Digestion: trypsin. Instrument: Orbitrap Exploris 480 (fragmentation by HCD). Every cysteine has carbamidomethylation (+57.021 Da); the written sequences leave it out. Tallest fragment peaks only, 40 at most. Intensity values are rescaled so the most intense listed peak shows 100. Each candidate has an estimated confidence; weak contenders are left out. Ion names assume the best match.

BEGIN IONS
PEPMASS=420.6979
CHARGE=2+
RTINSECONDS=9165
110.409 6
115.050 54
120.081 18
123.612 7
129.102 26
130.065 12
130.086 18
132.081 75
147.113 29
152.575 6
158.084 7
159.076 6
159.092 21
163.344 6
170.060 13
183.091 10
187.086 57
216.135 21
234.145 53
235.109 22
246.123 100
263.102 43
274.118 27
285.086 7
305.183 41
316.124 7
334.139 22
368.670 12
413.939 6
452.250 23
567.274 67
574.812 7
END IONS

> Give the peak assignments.
120.08 is Imm-F, 129.10 is y1-H2O, 130.09 is y1-NH3, 147.11 is y1, 159.08 is internal AS, 159.09 is Imm-W, 216.14 is y2-H2O, 234.15 is y2, 235.11 is internal DF-CO, 246.12 is a2, 263.10 is internal DF, 274.12 is b2, 305.18 is y3, 334.14 is internal DFA, 368.67 is y6-NH3++, 452.25 is y4, 567.27 is y5

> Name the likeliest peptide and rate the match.
SWDFASK (0.99)

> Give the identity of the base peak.
The ion at m/z 246.123 is a2, corresponding to the first 2 residues (SW), charge 1+, minus CO.

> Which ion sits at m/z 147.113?
m/z 147.113: y1, the last residue (K), charge 1+.